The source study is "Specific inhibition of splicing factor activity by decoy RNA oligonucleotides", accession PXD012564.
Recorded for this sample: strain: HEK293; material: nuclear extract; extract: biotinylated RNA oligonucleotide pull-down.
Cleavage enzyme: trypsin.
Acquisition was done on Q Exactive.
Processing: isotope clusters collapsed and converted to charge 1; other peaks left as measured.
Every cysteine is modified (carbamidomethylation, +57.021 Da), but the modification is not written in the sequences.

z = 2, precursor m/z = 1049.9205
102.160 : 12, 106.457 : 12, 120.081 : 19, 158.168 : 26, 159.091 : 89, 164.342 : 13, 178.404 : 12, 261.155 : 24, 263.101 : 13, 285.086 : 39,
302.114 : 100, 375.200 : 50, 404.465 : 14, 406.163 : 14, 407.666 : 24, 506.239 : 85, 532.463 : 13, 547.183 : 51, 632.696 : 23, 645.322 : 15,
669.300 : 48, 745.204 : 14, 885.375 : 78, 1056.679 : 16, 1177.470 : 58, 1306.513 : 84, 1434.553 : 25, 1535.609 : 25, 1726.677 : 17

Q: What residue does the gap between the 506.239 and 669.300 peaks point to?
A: The residue matching the gap of 163.061 is tyrosine (Y), residue mass 163.063.

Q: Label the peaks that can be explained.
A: {"120.08": "imm(F)", "159.09": "imm(W)", "261.16": "y2", "263.10": "internal DF", "302.11": "b2", "375.20": "y3", "506.24": "y4", "669.30": "y5", "885.38": "y7", "1177.47": "y9", "1306.51": "y10", "1535.61": "y12"}

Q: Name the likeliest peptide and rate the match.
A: WDFDTQEEYSEYMNNK, 99%

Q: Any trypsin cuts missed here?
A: Missed sites: 0.